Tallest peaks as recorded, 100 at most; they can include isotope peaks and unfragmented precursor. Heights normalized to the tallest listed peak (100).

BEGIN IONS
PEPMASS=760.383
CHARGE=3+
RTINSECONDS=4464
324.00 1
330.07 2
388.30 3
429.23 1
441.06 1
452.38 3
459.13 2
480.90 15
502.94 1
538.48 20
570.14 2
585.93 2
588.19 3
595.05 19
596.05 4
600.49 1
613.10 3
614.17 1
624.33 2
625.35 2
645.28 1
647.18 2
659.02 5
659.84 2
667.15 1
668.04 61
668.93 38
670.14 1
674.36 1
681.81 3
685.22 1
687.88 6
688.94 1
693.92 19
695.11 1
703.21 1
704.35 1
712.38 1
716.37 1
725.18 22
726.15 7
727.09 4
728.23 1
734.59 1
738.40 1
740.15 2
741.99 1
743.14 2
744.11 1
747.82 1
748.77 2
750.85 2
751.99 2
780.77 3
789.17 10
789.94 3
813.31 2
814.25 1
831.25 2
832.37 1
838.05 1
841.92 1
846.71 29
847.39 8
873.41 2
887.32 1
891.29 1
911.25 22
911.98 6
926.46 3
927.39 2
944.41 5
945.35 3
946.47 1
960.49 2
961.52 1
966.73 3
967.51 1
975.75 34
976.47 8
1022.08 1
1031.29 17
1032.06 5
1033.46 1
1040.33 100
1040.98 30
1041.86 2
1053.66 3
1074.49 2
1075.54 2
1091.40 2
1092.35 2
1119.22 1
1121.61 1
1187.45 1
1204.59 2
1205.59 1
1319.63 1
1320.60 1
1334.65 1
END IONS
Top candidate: TVEEEDQIFLDGQENK[+229.1629]R, confident, 99%
Share of listed intensity explained: 64%
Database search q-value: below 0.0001
Fragment matches: y4^2+ 388.30 | y5^2+ 452.38 | y6^2+ 480.90 | y7^2+ 538.48 | y8^2+ 595.05 | y9^2+ 668.04 | y10^2+ 725.18 | y11^2+ 789.17 | y12^2+ 846.71 | y13^2+ 911.25 | y14^2+ 975.75 | y15^2+ 1040.33 | y15^3+ 693.92 | b3 330.07 | b4 459.13 | b5 588.19 | b8 944.41 | y15-H2O^2+ 1031.29 | b8-H2O 926.46 | b9-NH3 1074.49 | b8 isotope 945.35

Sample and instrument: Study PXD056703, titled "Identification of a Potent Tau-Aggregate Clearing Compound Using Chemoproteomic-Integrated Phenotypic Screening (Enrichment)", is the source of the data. Derived from Homo sapiens. Protease for the digest: trypsin. Instrument: Orbitrap Fusion Lumos; fragmentation: CID. Fragment masses are of low resolution, good to about 0.5 m/z.